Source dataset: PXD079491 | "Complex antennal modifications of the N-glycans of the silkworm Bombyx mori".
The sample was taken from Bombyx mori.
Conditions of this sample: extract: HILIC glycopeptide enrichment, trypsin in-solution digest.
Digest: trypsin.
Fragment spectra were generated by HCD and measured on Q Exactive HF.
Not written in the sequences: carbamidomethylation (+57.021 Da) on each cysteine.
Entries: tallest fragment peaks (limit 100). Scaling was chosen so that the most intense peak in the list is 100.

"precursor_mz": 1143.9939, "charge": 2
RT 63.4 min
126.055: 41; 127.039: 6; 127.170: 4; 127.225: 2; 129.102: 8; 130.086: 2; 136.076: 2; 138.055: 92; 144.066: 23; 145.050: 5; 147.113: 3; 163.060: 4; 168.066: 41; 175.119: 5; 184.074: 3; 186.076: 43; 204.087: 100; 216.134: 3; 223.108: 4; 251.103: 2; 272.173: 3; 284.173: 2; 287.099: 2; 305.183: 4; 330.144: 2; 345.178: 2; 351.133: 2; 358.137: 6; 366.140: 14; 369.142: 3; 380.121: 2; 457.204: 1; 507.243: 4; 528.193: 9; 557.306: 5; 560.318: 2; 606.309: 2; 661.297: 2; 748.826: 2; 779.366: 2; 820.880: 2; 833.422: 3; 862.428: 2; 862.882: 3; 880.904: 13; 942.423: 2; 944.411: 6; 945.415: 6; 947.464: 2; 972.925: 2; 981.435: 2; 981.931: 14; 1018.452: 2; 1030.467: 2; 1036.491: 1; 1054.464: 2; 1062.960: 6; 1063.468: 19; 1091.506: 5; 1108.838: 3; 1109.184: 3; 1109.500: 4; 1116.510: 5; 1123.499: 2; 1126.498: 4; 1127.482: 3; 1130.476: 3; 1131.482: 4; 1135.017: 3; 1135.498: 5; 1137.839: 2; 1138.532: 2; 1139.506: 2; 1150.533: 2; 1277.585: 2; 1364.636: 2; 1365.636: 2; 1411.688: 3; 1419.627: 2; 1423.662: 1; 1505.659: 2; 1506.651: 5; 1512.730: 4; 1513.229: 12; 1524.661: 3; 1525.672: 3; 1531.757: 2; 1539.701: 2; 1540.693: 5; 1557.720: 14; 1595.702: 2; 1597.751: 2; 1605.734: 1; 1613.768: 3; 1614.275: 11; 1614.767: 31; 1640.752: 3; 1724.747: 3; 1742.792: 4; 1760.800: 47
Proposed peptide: SKEFAEACSSVNDQQVSDGTK (highly likely, 90%)
Modifications: only the fixed ones
Calculated monoisotopic mass: 2286.0070 Da
Matched intensity: 8%
Cleavages seen: 12 of 20
Neutral mass: 2285.973 Da
Peaks accounted for: [(129.10, "y1-H2O"), (1091.51, "y10"), (1135.50, "precursor-NH3++"), (1506.65, "y14-H2O"), (507.24, "y5"), (305.18, "y3"), (147.11, "y1"), (862.88, "y16++"), (1724.75, "y16"), (1135.02, "precursor-H2O++"), (1525.67, "y14 13C"), (216.13, "b2"), (1524.66, "y14"), (1595.70, "y15"), (1365.64, "y13 13C"), (862.43, "y8"), (606.31, "y6"), (1364.64, "y13"), (345.18, "b3"), (130.09, "y1-NH3")]